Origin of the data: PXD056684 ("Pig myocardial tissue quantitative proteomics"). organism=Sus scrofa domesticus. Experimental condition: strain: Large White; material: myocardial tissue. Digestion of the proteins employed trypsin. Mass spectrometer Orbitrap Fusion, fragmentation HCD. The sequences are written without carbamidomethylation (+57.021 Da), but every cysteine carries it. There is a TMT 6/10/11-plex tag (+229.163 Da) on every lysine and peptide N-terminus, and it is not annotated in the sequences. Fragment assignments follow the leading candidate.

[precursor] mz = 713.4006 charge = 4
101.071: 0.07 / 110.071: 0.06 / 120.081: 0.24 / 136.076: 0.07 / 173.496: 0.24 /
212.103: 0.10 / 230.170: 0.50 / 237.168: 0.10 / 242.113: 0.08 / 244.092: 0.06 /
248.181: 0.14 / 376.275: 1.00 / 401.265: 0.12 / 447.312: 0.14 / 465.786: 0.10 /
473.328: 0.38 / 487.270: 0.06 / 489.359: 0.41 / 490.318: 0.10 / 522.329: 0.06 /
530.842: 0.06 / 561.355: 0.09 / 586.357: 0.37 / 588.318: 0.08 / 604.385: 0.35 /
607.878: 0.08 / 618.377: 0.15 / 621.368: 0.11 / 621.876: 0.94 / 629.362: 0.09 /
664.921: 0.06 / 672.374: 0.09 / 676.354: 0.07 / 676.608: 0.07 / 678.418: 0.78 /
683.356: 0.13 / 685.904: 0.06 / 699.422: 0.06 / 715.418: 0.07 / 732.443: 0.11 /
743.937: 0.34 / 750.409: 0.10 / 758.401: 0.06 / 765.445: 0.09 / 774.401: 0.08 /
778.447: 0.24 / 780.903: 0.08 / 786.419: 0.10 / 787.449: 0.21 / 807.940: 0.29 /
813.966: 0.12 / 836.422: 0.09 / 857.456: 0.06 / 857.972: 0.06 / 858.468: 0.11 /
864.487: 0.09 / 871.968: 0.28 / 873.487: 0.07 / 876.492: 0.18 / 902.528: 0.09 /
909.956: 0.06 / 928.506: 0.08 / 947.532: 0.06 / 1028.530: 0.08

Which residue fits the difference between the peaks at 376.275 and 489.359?
The interval measures 113.084 and matches leucine or isoleucine (L/I), residue mass 113.084.

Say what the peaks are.
y1 (376.275) | b7^2+ (621.876) | b8^2+ (678.418) | tag ion (230.170) | y2 (489.359) | b6^2+ (586.357) | y3 (604.385) | b9^2+ (743.937) | b10-18^2+ (778.447) | b10^2+ (787.449) | y6 (876.492) | b3^2+ (401.265) | b11-18^2+ (813.966) | y4 (732.443) | b4^2+ (465.786) | b12-18^2+ (864.487) | y4-17 (715.418) | Q immonium (101.071) | int QD (244.092) | b5^2+ (522.329) | y7 (947.532)

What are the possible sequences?
VKDELQALMSATGTAGSQDIK
Match confidence: 0.99

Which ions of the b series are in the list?
b3, b4, b5, b6, b7, b8, b9 and b10.